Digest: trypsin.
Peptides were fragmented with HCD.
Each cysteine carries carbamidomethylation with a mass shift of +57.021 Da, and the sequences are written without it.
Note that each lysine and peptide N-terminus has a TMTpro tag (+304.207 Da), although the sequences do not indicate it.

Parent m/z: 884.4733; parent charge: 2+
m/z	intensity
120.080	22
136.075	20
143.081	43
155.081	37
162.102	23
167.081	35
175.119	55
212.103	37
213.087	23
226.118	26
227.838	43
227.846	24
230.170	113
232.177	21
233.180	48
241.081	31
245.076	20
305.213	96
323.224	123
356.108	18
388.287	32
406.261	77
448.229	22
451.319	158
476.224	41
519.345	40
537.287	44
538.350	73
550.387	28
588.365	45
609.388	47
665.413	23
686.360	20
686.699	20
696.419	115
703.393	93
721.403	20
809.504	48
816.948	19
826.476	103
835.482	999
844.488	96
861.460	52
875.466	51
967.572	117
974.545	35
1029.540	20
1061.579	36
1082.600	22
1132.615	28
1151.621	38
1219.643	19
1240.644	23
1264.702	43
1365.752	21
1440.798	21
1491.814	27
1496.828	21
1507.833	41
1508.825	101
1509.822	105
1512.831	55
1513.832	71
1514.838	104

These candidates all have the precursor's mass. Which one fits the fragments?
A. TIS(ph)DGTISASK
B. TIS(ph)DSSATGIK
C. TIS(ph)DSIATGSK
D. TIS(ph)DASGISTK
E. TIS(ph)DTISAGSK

Best fit: A

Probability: 0.99
Fragment assignments:
| m/z | ion |
|---|---|
| 451.319 | y1 |
| 538.350 | y2 |
| 609.388 | y3 |
| 696.419 | y4 |
| 809.504 | y5 |
| 967.572 | y7 |
| 1082.600 | y8 |
| 406.261 | b1 |
| 519.345 | b2 |
| 1151.621 | y9-H3PO4 |
| 1264.702 | y10-H3PO4 |
| 588.365 | b3-H3PO4 |
| 703.393 | b4-H3PO4 |
| 861.460 | b6-H3PO4 |
| 974.545 | b7-H3PO4 |
| 1061.579 | b8-H3PO4 |
| 1132.615 | b9-H3PO4 |
| 1219.643 | b10-H3PO4 |
| 835.482 | p-H3PO4^2+ |
| 875.466 | p-H2O^2+ |
| 305.213 | tag ion |